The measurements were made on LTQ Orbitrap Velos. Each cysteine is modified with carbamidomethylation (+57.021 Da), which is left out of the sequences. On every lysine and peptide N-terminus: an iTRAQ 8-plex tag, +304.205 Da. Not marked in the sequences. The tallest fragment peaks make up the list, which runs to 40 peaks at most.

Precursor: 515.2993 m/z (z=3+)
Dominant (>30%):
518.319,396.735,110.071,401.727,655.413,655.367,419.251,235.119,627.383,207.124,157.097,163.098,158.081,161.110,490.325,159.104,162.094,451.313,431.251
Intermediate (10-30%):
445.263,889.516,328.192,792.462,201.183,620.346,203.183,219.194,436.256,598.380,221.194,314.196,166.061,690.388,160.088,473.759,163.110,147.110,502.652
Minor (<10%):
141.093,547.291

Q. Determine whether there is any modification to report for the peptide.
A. No reportable modification.

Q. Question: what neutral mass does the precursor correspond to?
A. That works out to 1542.876 Da: (m/z − 1.00728) × 3.

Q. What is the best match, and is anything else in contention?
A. NVHPHGFK
Match probability: 0.99

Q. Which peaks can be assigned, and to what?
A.
b(2): 518.32
y(4)^2: 396.74
immonium H: 110.07
y(3): 655.41
b(1): 419.25
internal HP: 235.12
a(3): 627.38
internal HP-CO: 207.12
a(2): 490.33
y(1): 451.31
b(3)^2: 328.19
y(4): 792.46
y(2): 598.38
b(6)^2: 473.76
b(7)^2: 547.29